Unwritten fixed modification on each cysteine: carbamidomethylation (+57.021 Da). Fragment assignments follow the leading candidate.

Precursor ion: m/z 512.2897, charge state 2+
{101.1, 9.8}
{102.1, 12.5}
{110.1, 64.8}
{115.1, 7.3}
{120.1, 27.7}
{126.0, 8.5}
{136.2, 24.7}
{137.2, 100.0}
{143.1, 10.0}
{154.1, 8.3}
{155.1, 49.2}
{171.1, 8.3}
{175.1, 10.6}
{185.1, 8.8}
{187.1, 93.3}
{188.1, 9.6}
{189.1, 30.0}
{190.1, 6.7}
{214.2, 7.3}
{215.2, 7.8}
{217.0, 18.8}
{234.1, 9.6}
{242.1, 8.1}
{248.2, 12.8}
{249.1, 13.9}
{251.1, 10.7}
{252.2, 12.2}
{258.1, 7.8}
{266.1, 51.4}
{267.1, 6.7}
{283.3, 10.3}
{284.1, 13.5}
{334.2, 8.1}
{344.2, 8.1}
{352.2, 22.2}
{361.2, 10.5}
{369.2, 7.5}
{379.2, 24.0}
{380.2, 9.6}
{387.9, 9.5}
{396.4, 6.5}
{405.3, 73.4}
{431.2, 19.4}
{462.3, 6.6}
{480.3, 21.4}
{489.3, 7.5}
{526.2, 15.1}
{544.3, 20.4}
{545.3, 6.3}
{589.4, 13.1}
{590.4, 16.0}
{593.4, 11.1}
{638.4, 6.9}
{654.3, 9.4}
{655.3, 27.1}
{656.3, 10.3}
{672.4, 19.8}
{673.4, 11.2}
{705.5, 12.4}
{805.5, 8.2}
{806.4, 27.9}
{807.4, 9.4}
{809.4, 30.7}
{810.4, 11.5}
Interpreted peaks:
| m/z | ion |
|---|---|
| 155.1 | y1 |
| 284.1 | y2 |
| 431.2 | y3 |
| 544.3 | y4 |
| 672.4 | y5 |
| 809.4 | y6 |
| 405.3 | y6 2+ |
| 215.2 | b2 |
| 352.2 | b3 |
| 480.3 | b4 |
| 593.4 | b5 |
| 137.2 | y1-H2O |
| 266.1 | y2-H2O |
| 654.3 | y5-H2O |
| 396.4 | y6-H2O 2+ |
| 334.2 | b3-H2O |
| 462.3 | b4-H2O |
| 187.1 | a2 |
| 110.1 | H immonium |
| 120.1 | F immonium |
| 545.3 | y4 iso1 |
| 673.4 | y5 iso1 |
| 810.4 | y6 iso1 |
Peptide matches:
* TLHQIFEK(+8) - high
Modified residues: a heavy SILAC label on K8
Monoisotopic mass: 1022.5640 Da
Precursor error: +0.8 ppm
Protein's organism: Homo sapiens
Observed mass: 1022.565 Da

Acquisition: The analysed material came from Homo sapiens. The instrument was Orbitrap Fusion. Low-resolution MS/MS; allow 0.5 m/z on fragment masses.